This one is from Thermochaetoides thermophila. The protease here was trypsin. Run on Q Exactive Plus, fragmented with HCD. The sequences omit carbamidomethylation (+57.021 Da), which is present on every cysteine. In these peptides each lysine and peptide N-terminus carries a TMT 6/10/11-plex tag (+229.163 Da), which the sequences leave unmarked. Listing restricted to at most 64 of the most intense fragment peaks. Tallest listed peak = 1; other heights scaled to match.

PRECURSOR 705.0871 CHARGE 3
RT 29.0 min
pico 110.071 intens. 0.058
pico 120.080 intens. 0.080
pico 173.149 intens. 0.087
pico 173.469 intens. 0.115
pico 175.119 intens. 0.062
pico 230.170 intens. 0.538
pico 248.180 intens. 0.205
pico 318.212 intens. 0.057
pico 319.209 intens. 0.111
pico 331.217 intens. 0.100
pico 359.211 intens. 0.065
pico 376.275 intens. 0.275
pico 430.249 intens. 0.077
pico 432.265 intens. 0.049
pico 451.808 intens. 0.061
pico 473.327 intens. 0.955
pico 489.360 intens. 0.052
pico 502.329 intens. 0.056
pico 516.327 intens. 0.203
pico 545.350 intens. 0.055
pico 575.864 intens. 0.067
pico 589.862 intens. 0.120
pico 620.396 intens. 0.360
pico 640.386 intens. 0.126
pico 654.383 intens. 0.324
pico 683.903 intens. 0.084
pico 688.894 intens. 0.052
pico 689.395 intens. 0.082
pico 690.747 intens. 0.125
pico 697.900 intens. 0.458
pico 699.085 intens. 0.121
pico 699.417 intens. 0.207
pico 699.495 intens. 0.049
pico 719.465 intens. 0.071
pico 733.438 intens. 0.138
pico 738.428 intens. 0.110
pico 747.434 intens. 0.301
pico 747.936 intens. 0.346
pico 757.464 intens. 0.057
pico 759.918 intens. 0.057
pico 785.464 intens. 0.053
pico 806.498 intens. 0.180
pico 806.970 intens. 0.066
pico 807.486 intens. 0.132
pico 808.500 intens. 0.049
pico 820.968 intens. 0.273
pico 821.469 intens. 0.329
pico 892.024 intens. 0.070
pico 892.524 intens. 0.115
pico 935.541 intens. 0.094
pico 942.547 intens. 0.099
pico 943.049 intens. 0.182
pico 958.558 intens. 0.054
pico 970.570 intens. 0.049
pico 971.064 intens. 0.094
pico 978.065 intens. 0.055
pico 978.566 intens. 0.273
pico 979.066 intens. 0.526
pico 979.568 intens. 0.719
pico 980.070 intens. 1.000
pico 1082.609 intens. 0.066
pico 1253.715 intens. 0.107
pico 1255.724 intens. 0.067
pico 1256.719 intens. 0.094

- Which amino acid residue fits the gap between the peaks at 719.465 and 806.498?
  The spacing of 87.033 matches serine (S), whose residue mass is 87.032.

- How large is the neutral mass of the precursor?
  2112.239 Da, calculated as (m/z − 1.00728) × 3.

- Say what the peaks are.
  376.275 y1 +K; 473.327 y2 +P; 620.396 y3 +F; 719.465 y4 +V; 806.498 y5 +S; 935.541 y6 +E; 1082.609 y7 +F; 892.024 y11 2+; 331.217 b1 +T; 432.265 b2 +T; 545.350 b3 +L; 451.808 b4 2+ +K; 516.327 b5 2+ +E; 589.862 b6 2+ +F; 654.383 b7 2+ +E; 697.900 b8 2+ +S; 747.434 b9 2+ +V; 820.968 b10 2+ +F; 688.894 b8-H2O 2+; 738.428 b9-H2O 2+; 699.085 p-H2O 3+; 699.417 p-NH3 3+; 120.080 immonium F; 230.170 cleaved tag; 689.395 b8-H2O 2+ iso1; 747.936 b9 2+ iso1; 821.469 b10 2+ iso1; 892.524 y11 2+ iso1

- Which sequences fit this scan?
  TTLKEFESVFPK
How sure: 99%

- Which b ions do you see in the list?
  b1, b2, b3, b4, b5, b6, b7, b8, b9 and b10.